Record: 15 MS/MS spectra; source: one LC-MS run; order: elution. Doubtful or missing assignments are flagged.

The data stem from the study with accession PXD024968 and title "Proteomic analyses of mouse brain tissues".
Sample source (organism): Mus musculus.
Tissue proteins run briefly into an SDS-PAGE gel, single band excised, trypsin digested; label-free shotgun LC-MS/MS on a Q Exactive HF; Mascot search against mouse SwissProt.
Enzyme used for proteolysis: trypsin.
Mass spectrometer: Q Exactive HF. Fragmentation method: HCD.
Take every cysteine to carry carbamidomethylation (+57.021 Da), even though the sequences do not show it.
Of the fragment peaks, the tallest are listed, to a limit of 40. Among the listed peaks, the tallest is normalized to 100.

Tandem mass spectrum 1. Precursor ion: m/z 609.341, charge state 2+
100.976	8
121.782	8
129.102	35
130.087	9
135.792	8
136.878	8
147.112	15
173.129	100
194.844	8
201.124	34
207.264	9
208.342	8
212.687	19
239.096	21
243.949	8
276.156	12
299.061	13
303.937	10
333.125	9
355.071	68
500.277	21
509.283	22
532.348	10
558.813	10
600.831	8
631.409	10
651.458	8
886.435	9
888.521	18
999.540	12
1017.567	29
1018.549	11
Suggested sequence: TVEQEVKKEK
Estimated confidence: 0.99
Modifications: none
Elemental formula: C52H92N14O19
Protein match: Triadin (Trdn, E9Q9K5)
Protein's organism: Mus musculus
Order not shown by the fragments: Q4-E5
Peak labels: a2 (173.129), y1-18 (129.102), b2 (201.124), y8 (1017.567), y8^2 (509.283), y8-18^2 (500.277), y7 (888.521), y1 (147.112), y2 (276.156), y8-18 (999.540), y9^2 (558.813), y5 (631.409), y4 (532.348), y1-17 (130.087), prec-17^2 (600.831)

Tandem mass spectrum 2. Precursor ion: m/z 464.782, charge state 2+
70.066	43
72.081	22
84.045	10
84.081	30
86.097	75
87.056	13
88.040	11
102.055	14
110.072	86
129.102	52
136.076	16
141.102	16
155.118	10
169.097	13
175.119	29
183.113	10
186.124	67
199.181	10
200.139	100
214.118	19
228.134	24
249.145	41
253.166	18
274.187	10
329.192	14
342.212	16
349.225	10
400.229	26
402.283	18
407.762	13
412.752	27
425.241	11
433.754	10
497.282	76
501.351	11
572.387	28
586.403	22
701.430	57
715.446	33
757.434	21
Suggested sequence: NVEAVLRK
Estimated confidence: 0.55
Alternatives: NEVAVLRK (0.10)
These differ by one swap of neighbours.
Peak labels under the best match: immonium L/I (86.097), a2 (186.124), y1-18 (129.102), y6 (715.446), immonium K-17 (84.081), immonium V (72.081), y5 (586.403), b2 (214.118), immonium E (102.055), a1 (87.056), y7^2 (407.762), immonium E-18 (84.045), y6-18^2 (349.225)

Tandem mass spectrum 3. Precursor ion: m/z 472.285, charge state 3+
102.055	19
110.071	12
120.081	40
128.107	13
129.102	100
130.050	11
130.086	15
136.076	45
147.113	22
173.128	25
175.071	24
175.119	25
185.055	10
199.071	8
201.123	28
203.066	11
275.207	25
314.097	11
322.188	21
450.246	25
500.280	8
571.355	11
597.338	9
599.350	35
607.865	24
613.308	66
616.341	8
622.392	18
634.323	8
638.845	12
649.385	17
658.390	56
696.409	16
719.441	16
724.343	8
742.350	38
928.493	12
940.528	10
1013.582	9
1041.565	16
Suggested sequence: VTLREPPSFIKK
Estimated confidence: 0.99
Modifications: none
Elemental formula: C66H111N17O17
Protein match: Titin (Ttn, A2ASS6)
Protein's organism: Mus musculus
Order not shown by the fragments: L3-E5, S8-I10
Peak labels: y1-18 (129.102), y11^2 (658.390), immonium F (120.081), b5 (599.350), b2 (201.123), a2 (173.128), y2 (275.207), y10^2 (607.865), y1 (147.113), immonium E (102.055), y5 (622.392), y11-18^2 (649.385), y6 (719.441), b6 (696.409), y1-17 (130.086), a5 (571.355), internal TLRE (500.280)

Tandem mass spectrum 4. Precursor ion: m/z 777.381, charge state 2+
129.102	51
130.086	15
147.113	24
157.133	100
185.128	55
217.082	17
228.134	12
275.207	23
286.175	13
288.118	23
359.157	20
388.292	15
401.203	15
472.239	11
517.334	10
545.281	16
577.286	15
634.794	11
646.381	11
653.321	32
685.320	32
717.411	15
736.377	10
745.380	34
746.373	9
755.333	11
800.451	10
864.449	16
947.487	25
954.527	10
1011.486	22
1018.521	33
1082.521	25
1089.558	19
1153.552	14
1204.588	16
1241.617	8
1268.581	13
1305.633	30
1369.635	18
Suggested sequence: AITDAAM(ox)M(ox)AEELKK
Estimated confidence: 0.99
Modifications: oxidation on M7 and oxidation on M8
Elemental formula: C64H112N16O24S2
Order not shown by the fragments: A1-I2
Peak labels: a2 (157.133), b2 (185.128), y1-18 (129.102), prec-64^2 (745.380), y9-64 (1018.521), y12-64^2 (653.321), y12^2 (685.320), y12-64 (1305.633), y8-64 (947.487), y9 (1082.521), y1 (147.113), y2 (275.207), internal TDA (288.118), y8 (1011.486), internal TDAA (359.157), y10-64 (1089.558), y12 (1369.635), internal TD (217.082), y11-64 (1204.588), y10-64^2 (545.281), y7 (864.449), y6 (717.411), y10^2 (577.286), y3 (388.292), y1-17 (130.086), b4 (401.203), y10 (1153.552), y11 (1268.581), b3 (286.175), b5 (472.239), y5 (646.381), y11^2 (634.794), y4 (517.334), y7-64 (800.451)

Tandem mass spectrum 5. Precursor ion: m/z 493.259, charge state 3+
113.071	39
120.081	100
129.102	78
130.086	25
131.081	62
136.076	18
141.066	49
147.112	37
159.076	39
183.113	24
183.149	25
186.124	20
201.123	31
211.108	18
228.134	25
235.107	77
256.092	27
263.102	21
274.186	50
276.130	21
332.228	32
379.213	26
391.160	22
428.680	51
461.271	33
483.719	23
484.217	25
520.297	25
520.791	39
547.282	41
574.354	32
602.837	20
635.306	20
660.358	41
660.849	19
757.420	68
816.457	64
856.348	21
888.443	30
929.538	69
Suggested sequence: GTDFQLNQLEGKK
Estimated confidence: 0.99
Modifications: none
Elemental formula: C64H104N18O22
Order not shown by the fragments: G1-T2, F4-Q5, N7-Q8, G11-K12
Peak labels: immonium F (120.081), y1-18 (129.102), internal DF-28 (235.107), y8 (929.538), y7 (816.457), a2 (131.081), b2-18 (141.066), b2 (159.076), y9-17^2 (520.791), y1 (147.112), y4 (461.271), y3 (332.228), y5 (574.354), b3-18 (256.092), y9-18^2 (520.297), internal LN (228.134), y1-17 (130.086), internal DFQ (391.160), internal DF (263.102), internal GK (186.124), y10^2 (602.837)

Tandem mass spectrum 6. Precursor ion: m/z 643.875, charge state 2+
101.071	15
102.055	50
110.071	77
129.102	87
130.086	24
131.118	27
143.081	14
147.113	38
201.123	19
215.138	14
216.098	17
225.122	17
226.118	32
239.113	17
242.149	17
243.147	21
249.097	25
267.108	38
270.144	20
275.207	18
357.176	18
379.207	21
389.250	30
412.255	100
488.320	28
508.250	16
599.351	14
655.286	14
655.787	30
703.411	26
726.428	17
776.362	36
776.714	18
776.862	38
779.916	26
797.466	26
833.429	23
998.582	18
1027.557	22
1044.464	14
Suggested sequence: VTLREPPSFIK
Estimated confidence: 0.90
Modifications: none
Elemental formula: C60H99N15O16
Protein match: Titin (Ttn, A2ASS6)
Protein's organism: Mus musculus
Order not shown by the fragments: V1-T2, L3-E5, P6-F9
Peak labels: y1-18 (129.102), immonium E (102.055), y1 (147.113), y1-17 (130.086), b9 (1027.557), b2 (201.123), b5 (599.351)

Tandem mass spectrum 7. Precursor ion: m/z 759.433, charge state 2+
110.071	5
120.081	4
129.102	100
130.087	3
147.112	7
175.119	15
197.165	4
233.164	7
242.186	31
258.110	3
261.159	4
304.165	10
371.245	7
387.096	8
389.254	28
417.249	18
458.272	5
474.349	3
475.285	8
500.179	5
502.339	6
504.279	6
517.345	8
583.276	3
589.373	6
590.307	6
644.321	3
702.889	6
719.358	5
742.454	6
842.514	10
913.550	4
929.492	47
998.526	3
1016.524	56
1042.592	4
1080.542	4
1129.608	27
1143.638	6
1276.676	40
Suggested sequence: LKFISPLEDQTVK
Estimated confidence: 0.99
Modifications: none
Elemental formula: C70H116N16O21
Protein match: Titin (Ttn, A2ASS6)
Protein's organism: Mus musculus
Order not shown by the fragments: P6-L7, E8-D9, Q10-V12
Peak labels: y1-18 (129.102), y9 (1016.524), y8 (929.492), y11 (1276.676), b2 (242.186), b3 (389.254), y10 (1129.608), y4 (475.285), y1 (147.112), b3-18 (371.245), internal FI-28 (233.164), b5 (589.373), b4 (502.339), y12^2 (702.889), y6 (719.358), internal FI (261.159), immonium F (120.081), y1-17 (130.087)

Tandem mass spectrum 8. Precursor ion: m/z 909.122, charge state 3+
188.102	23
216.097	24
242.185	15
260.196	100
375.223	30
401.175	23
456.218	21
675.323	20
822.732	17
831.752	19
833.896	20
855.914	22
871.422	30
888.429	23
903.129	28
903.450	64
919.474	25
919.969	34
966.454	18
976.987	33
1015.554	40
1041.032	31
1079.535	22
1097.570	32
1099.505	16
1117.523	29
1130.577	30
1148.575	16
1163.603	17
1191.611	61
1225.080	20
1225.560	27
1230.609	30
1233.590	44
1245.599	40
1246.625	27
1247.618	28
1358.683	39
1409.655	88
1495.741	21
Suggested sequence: NTQGMLKDTQLHLDDALRGQDDLK
Estimated confidence: 0.99
Modifications: none
Elemental formula: C113H189N35O41S
Protein match: Myosin-4 (Myh4, Q5SX39)
Protein's organism: Mus musculus
Order not shown by the fragments: N1-T2, T9-Q10, A16-R18, G19-D21, L23-K24
Peak labels: y2 (260.196), prec-17^3 (903.450), y21^2 (1191.611), b22^2 (1233.590), y9 (1015.554), y11 (1245.599), y12 (1358.683), y16^2 13C (919.969), y17^2 (976.987), y19^2 (1097.570), y18^2 (1041.032), y3 (375.223), y10 (1130.577), b11 (1230.609), b10 (1117.523), prec-18^3 (903.129), y22-18^2 (1246.625), y16^2 (919.474), b2 (216.097), a2 (188.102), b4 (401.175), b8 (888.429), b15^2 (855.914), y13 (1495.741), b22-17^2 (1225.080), y6 (675.323), b10-18 (1099.505), y2-18 (242.185)

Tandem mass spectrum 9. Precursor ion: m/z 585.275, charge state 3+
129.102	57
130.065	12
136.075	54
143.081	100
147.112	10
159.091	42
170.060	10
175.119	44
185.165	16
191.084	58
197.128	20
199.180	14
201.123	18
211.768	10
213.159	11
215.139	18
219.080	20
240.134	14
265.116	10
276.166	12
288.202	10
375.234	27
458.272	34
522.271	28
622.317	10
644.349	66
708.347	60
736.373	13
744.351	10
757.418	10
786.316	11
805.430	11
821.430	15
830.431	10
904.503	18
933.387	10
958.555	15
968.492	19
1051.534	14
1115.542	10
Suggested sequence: SMYEKM(ox)FLWM(ox)VTR
Estimated confidence: 0.99
Modifications: oxidation on M6 and oxidation on M10
Elemental formula: C79H120N18O21S3
Protein match: Myosin-4 (Myh4, Q5SX39)
Protein's organism: Mus musculus
Order not shown by the fragments: S1-M2, Y3-E4
Peak labels: y5-64 (644.349), y5 (708.347), a2 (191.084), immonium Y (136.075), y1 (175.119), immonium W (159.091), y4-64 (458.272), y4 (522.271), y3 (375.234), b2 (219.080), y7 (968.492), internal VT (201.123), y7-64 (904.503), y6 (821.430), y8-64 (1051.534), y2 (276.166), b6 (786.316), y9^2 (622.317), b7 (933.387), y8 (1115.542)

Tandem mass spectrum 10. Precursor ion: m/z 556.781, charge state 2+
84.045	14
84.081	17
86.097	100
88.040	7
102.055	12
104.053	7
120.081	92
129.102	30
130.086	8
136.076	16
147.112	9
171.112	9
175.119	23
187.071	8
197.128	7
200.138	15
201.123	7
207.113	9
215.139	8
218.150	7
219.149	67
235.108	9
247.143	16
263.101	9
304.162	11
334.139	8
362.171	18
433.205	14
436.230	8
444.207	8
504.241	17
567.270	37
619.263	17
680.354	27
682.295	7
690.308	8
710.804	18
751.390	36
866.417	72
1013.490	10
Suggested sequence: VFDAIMNFR
Estimated confidence: 0.99
Modifications: none
Elemental formula: C51H77N13O13S
Protein match: Elongation factor 2 (Eef2, P58252)
Protein's organism: Mus musculus
Order not shown by the fragments: N7-F8
Peak labels: immonium L/I (86.097), immonium F (120.081), y7 (866.417), a2 (219.149), y4 (567.270), y6 (751.390), y5 (680.354), y1 (175.119), b3 (362.171), b2 (247.143), b4 (433.205), y8 (1013.490), internal FD (263.101), internal FD-28 (235.108), y3 (436.230), internal DA (187.071), internal FDA (334.139), immonium M (104.053), immonium D (88.040)

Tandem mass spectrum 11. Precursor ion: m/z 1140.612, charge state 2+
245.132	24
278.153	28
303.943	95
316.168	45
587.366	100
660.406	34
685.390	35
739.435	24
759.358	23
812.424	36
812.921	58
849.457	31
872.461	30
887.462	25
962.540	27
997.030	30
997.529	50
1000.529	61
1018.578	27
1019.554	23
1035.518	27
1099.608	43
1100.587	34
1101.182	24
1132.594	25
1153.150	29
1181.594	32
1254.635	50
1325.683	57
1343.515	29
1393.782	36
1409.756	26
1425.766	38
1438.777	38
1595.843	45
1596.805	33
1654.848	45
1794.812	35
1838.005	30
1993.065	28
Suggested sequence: KVTDQISDIVYKDDLTWLK
Estimated confidence: 0.90
Modifications: none
Elemental formula: C104H166N24O33
Protein match: Nebulin (Neb, A0A571BF58)
Protein's organism: Mus musculus
Order not shown by the fragments: K1-I6, S7-D8, K12-D14, L15-K19
Peak labels: b9 (1000.529), y13 (1595.843), b10 (1099.608), y11 (1393.782), b6 (685.390), y5 (660.406), y7-18 (872.461), y8 (1018.578), b8 (887.462)

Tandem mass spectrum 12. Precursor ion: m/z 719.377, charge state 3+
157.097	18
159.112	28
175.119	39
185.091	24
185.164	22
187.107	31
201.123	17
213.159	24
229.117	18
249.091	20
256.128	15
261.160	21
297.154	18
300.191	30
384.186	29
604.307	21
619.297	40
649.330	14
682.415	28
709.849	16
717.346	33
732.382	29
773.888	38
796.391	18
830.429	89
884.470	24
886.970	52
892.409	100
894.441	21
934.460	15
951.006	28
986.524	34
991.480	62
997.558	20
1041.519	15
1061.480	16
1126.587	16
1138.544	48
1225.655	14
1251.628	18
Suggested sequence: SPAQILISLESEERGELER
Estimated confidence: 0.90
Modifications: none
Elemental formula: C91H154N26O34
Protein match: Dystrophin (Dmd, P11531)
Protein's organism: Mus musculus
Order not shown by the fragments: S1-P2, S8-E18
Peak labels: y14^2 (830.429), y15^2 (886.970), y1 (175.119), y13^2 (773.888), y17^2 (986.524), y12^2 (717.346), b4 (384.186), y16^2 (951.006), b2 (185.091), internal PAQ (297.154), a2 (157.097), b3 (256.128)

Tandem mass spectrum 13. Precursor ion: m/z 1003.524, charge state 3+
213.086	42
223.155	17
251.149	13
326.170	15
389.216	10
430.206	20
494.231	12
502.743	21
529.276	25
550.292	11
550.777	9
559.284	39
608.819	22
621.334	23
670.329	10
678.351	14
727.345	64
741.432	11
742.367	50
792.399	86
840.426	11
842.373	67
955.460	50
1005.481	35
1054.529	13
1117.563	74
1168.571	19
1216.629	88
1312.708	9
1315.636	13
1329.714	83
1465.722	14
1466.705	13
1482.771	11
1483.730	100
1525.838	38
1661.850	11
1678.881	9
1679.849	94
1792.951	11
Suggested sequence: HIADLAGNPDLVLPVPAFNVINGGSHAGNK at M+1
Estimated confidence: 0.90
Modifications: none
Elemental formula: C134H211N39O40
Order not shown by the fragments: H1-I2, A3-L5, P9-D10, P14-V15, P16-N22, G24-H26, A27-K30
Peak labels: b12 (1216.629), b8 (792.399), b13 (1329.714), b11 (1117.563), y8 (727.345), internal PD (213.086), b11^2 (559.284), b15 (1525.838), internal PAFNV (529.276), b6 (621.334), b12^2 (608.819), b10^2 (502.743), internal PAFN (430.206), a2 (223.155), internal PDL (326.170), b7 (678.351), y15-17 (1465.722), b2 (251.149), b10-17^2 (494.231), b5 (550.292), y17-17 (1661.850), y4 (389.216), y7 (670.329), y17 (1678.881), b11-17^2 (550.777)

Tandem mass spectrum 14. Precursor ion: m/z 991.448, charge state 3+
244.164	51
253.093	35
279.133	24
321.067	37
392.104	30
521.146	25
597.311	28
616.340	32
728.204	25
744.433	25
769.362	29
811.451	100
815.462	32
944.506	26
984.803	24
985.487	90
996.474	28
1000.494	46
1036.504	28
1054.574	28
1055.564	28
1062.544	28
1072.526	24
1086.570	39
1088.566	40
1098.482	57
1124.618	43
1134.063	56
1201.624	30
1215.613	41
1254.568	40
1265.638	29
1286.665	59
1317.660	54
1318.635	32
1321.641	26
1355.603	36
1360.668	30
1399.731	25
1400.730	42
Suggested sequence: CHEAGWLATTEFTITGVAEEGDFQFR
Estimated confidence: 0.60
Peak labels: y9 (1098.482), y11 (1254.568), y12 (1355.603), y6 (769.362), y4 (597.311)

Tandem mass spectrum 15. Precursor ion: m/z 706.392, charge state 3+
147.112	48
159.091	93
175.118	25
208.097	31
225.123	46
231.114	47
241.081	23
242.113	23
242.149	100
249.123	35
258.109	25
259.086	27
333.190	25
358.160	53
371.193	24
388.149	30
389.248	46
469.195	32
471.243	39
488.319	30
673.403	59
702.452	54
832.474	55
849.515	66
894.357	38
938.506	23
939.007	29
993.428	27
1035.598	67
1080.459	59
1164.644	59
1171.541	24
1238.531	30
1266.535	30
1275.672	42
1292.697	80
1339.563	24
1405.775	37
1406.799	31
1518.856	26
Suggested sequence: LQEEVLIQEWFTLVNKK
Estimated confidence: 0.99
Modifications: none
Elemental formula: C99H157N23O28
Protein match: EH domain-binding protein 1-like protein 1 (Ehbp1l1, Q99MS7)
Protein's organism: Mus musculus
Order not shown by the fragments: L1-Q2, E4-V5, T12-L13, N15-K16
Peak labels: b2 (242.149), immonium W (159.091), y10 (1292.697), y8 (1035.598), y7 (849.515), y9 (1164.644), y6 (702.452), internal EEV (358.160), y1 (147.112), internal FT-18 (231.114), y3 (389.248), b2-17 (225.123), y10-17 (1275.672), internal EEVL (471.243), y11 (1405.775), internal FT (249.123), y4 (488.319), y15^2 13C (939.007), y12 (1518.856), internal QE (258.109), b3 (371.193), y15^2 (938.506)